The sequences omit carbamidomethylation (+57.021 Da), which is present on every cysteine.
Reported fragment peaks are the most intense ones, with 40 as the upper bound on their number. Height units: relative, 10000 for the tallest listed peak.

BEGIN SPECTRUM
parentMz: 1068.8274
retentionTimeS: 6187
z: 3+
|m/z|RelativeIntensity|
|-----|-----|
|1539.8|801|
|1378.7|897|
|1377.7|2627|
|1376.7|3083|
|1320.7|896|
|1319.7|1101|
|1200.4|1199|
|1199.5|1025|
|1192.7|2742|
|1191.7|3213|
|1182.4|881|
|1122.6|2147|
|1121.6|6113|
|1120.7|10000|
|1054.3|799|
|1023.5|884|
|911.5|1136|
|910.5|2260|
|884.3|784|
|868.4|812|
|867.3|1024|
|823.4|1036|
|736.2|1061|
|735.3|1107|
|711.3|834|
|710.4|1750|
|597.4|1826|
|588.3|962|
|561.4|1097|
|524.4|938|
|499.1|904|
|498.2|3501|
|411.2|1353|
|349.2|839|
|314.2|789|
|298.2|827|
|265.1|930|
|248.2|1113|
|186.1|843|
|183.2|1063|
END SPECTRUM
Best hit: EYANQFMWEYSTN(+0.98)YGQAPLSLLVSYTK
How sure: 35%
Lower-ranked matches: EYANQFMWEYSTNYGQ(+0.98)APLSLLVSYTK, 20%; EYANQFMWEYSTNYGQAPLSLLVSYTK via the M+1 peak, 10%; EYAN(+0.98)QFMWEYSTNYGQAPLSLLVSYTK, 5%; another sequence or form, 30%
Annotation, taking the likeliest candidate: 248.2: y2, 411.2: y3, 498.2: y4, 597.4: y5, 710.4: y6, 823.4: y7, 910.5: y8, 1023.5: y9, 1120.7: y10, 1191.7: y11, 1319.7: y12, 1376.7: y13, 1539.8: y14, 884.3: b7, 1199.5: b9, 588.3: b5-H2O, 735.3: b6-H2O, 867.3: b7-NH3, 265.1: a2, 1182.4: b9-NH3 or b20-H2O++, 499.1: y4 isotope, 711.3: y6 isotope, 911.5: y8 isotope, 1121.6: y10 isotope, 1192.7: y11 isotope, 1320.7: y12 isotope, 1377.7: y13 isotope

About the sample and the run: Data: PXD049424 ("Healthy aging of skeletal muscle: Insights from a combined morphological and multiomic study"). The sample was obtained from Homo sapiens. Experimental condition: material: skeletal muscle biopsy; clinical group: healthy (no neuromuscular disorder); extract: whole tissue protein lysate, tryptic digest. The digesting enzyme was trypsin. The mass spectrometer used was Orbitrap Fusion Lumos, with HCD as the fragmentation method. Expect fragment mass errors of up to 0.5 m/z.